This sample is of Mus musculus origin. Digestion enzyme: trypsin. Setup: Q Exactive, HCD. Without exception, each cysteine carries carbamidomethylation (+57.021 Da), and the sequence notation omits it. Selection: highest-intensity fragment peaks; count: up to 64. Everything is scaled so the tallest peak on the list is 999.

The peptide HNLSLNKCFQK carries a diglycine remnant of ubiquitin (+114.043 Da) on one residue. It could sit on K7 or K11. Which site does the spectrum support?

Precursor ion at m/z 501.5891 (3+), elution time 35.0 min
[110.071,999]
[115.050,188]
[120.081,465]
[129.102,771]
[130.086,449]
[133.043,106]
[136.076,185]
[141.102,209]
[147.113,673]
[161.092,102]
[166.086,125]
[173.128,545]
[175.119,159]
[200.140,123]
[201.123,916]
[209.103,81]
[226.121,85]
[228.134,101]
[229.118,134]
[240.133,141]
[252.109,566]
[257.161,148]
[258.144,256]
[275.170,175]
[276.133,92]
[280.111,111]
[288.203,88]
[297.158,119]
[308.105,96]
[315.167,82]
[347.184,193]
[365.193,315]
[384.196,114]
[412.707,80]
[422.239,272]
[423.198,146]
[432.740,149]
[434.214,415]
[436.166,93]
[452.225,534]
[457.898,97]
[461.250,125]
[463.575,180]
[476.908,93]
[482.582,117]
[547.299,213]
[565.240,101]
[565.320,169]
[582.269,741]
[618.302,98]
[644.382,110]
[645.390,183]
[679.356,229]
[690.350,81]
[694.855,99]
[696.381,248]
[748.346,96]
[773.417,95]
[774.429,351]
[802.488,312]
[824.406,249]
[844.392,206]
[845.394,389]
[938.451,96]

The modification is placed on K7, which gives HNLSLNK[+114.0429]CFQK. For y1 at 147.113, y3 at 422.239 and y4 at 582.269, K7 gives a match and placement on K11 gives none.

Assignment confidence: secure
Marked peaks: 147.11 y1 +K, 275.17 y2 +Q, 422.24 y3 +F, 582.27 y4 +C, 824.41 y5 +K[+114.0429], 412.71 y5 2+, 938.45 y6 +N, 252.11 b2 +HN, 365.19 b3 +L, 452.23 b4 +S, 679.36 b6 +LN, 461.25 b7 2+ +K[+114.0429], 129.10 y1-H2O, 130.09 y1-NH3, 257.16 y2-H2O, 258.14 y2-NH3, 565.24 y4-NH3, 347.18 b3-H2O, 434.21 b4-H2O, 547.30 b5-H2O, 173.13 internal LS-CO, 200.14 internal NL-CO, 201.12 internal LS, 228.13 internal NL, 276.13 internal FQ, 280.11 internal CF-CO, 308.11 internal CF, 315.17 internal NLS, 436.17 internal CFQ, 110.07 Imm-H, 120.08 Imm-F, 133.04 Imm-C(cam)